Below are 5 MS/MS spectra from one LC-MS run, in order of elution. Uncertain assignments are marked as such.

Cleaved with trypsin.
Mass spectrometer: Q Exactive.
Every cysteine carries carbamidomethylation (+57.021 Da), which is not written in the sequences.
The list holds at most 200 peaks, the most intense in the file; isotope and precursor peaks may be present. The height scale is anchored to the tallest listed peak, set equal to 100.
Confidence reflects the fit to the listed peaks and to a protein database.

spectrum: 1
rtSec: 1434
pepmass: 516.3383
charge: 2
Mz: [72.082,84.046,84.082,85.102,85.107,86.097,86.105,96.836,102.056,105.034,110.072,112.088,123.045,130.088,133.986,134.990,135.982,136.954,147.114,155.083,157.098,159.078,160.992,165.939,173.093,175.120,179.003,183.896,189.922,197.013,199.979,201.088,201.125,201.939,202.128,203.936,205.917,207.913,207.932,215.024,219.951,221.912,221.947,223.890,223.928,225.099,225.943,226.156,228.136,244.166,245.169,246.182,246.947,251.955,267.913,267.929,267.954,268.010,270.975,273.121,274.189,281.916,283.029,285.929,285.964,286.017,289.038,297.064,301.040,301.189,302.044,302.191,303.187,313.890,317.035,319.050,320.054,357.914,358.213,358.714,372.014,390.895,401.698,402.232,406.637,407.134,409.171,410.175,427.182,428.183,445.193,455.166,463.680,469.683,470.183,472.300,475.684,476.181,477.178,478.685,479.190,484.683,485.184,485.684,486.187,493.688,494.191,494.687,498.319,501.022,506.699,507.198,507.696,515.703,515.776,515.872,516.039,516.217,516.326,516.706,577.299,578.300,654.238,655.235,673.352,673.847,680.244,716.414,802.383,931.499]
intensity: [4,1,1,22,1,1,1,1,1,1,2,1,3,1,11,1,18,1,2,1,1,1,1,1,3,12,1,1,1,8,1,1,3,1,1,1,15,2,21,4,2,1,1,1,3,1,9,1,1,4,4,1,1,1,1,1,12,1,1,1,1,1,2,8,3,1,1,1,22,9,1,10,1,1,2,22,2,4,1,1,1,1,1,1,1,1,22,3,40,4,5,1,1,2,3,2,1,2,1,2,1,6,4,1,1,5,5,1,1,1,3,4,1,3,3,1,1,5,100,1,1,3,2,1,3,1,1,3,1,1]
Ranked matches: unknown

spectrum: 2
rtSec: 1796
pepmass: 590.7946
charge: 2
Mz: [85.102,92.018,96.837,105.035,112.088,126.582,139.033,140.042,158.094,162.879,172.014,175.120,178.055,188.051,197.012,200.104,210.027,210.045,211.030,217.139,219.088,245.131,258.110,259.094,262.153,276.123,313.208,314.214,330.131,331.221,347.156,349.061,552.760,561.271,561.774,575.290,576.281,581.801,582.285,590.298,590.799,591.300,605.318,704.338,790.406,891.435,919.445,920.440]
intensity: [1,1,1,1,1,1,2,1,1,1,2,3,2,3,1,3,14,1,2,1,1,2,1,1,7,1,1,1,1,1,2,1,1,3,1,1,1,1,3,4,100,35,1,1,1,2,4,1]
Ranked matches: no confident match

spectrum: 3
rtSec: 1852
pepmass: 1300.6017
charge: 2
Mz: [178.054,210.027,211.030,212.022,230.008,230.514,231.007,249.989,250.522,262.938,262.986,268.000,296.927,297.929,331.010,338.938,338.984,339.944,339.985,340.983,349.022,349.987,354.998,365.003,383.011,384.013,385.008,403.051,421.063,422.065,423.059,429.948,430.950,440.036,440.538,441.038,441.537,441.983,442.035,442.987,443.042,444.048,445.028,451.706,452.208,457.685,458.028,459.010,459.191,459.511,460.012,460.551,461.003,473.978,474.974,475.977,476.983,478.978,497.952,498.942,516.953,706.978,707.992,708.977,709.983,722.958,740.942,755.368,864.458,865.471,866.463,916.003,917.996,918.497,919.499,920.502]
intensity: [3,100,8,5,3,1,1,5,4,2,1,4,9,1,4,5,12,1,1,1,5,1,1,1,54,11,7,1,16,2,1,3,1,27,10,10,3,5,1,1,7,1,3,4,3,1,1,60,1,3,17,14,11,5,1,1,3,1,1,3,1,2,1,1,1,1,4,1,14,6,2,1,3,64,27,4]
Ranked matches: no reliable match

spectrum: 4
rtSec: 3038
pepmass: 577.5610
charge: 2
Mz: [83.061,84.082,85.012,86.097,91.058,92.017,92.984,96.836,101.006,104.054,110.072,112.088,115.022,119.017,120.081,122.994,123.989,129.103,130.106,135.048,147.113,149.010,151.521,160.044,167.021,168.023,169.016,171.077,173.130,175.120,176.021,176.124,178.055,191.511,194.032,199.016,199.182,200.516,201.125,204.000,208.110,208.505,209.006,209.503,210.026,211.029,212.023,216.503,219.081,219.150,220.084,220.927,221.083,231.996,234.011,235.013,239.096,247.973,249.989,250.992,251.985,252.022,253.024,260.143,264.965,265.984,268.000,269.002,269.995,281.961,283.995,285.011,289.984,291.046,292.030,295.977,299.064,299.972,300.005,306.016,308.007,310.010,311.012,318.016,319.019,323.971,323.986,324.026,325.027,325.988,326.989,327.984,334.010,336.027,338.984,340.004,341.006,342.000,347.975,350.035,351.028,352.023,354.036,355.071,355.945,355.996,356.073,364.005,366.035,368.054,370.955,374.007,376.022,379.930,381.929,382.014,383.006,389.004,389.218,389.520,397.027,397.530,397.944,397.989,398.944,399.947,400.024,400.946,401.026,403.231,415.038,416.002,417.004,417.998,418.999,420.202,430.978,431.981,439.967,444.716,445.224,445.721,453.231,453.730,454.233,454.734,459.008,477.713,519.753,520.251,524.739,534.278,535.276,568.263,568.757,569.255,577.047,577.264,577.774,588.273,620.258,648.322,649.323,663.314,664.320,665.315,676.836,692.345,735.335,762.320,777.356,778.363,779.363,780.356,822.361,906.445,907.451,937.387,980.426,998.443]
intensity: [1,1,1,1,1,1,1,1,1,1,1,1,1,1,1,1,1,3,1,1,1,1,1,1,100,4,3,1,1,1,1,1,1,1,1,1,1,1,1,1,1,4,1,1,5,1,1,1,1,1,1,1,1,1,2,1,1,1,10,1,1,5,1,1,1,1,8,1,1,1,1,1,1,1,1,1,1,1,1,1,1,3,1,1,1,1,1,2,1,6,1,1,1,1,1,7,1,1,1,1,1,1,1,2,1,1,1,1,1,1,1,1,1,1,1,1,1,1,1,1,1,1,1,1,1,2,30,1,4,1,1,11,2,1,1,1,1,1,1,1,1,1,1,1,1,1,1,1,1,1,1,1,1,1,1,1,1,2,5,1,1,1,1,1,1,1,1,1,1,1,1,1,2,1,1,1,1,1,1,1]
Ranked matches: unidentified

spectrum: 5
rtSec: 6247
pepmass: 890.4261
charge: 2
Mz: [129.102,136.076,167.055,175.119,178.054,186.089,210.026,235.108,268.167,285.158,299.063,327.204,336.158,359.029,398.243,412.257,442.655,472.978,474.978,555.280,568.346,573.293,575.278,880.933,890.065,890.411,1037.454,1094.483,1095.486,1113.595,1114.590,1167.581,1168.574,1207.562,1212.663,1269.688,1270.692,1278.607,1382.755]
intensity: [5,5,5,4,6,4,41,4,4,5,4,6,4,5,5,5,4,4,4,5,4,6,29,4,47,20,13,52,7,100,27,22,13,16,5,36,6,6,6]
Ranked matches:
* ATISEAIGFAEDPESSR: 0.90
Monoisotopic mass: 1778.8323 Da
Explained intensity: 26%
What each peak is:
175.12 → y1
575.28 → y5
1037.45 → y9
1094.48 → y10
1207.56 → y11
1278.61 → y12
573.29 → b6
268.17 → b3-H2O
555.28 → b6-H2O
1095.49 → y10+i
Probably mixed in: LVNALGVPVTVEGIENR [z=2] - b3 327.20, b4 398.24, b6 568.35, y10 1113.60, y11 1212.66, y12 1269.69